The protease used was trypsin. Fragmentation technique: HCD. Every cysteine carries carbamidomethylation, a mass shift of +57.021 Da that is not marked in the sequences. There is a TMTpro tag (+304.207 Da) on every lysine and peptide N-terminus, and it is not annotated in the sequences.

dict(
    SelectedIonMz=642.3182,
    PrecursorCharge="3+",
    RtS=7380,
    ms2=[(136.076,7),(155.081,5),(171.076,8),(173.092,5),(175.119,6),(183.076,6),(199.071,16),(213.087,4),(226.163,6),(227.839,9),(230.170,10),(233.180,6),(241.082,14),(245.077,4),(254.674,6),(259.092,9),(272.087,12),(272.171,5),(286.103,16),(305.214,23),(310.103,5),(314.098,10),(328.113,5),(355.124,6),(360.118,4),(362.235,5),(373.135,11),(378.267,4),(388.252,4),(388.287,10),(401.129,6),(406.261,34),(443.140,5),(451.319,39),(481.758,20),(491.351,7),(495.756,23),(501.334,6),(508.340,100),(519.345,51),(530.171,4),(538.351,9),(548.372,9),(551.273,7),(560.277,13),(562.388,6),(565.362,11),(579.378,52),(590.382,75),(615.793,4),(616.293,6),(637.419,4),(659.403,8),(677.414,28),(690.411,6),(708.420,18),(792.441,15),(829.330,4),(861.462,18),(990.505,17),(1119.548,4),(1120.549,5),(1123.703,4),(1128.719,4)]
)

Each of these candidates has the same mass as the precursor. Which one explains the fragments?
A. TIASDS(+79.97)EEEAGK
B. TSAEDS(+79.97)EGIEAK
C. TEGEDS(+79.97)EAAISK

The answer is A, TIASDS(+79.97)EEEAGK.

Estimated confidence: 99%
Interpreted peaks: y1++ at 226.16, internal EE-H2O at 241.08, y2++ at 254.67, internal EE at 259.09, cleaved tag at 305.21, a1 at 378.27, b1 at 406.26, y1 at 451.32, a2 at 491.35, b2-H2O at 501.33, y2 at 508.34, b2 at 519.35, a3 at 562.39, y3 at 579.38, b3 at 590.38, b4-H2O at 659.40, b4 at 677.41, y4-H2O at 690.41, y4 at 708.42, b5 at 792.44, b6-H3PO4 at 861.46, b7-H3PO4 at 990.51, b8-H3PO4 at 1119.55, b8-H3PO4 M+1 at 1120.55